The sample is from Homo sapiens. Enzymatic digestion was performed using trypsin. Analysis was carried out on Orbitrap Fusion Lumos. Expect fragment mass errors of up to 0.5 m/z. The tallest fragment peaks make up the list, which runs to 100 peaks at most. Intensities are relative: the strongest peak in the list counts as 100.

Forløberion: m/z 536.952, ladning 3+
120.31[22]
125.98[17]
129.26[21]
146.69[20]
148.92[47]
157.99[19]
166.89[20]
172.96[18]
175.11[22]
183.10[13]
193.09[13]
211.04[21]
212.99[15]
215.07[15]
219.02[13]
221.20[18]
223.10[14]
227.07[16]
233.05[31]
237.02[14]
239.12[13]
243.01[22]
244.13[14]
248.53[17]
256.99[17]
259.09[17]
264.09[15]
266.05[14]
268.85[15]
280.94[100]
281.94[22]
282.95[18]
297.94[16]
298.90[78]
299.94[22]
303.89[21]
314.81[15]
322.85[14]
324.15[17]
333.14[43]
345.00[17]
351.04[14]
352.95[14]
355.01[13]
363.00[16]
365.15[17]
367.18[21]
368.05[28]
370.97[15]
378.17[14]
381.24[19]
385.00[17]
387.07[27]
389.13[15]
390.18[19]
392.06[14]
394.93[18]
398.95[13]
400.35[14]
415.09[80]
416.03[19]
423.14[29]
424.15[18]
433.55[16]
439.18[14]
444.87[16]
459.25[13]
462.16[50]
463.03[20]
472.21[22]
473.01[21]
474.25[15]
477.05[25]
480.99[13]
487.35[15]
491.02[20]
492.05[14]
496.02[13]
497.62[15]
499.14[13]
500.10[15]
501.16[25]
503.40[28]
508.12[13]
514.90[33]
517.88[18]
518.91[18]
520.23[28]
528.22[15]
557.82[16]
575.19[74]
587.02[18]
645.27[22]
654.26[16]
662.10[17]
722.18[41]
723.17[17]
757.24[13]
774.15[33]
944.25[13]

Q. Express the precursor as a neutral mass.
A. Using (m/z − 1.00728) × 3, the mass is 1607.834 Da.

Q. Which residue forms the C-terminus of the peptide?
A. R (arginine).

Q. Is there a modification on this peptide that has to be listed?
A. No, none.

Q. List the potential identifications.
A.
1. QQQFLEIFLEGTR (prob. 99%)

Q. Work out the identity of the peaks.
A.
175.11 y1+
333.14 y3+
462.16 y4+
575.19 y5+
722.18 y6+
256.99 b2+
385.00 b3+
645.27 b5+
774.15 b6+
517.88 b8++
463.03 y4+ 13C
723.17 y6+ 13C

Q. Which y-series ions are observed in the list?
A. y1, y3, y4, y5 and y6.

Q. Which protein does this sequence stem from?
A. Glycerol-3-phosphate acyltransferase 1, mitochondrial (GPAM, Q9HCL2), residues 306 to 318.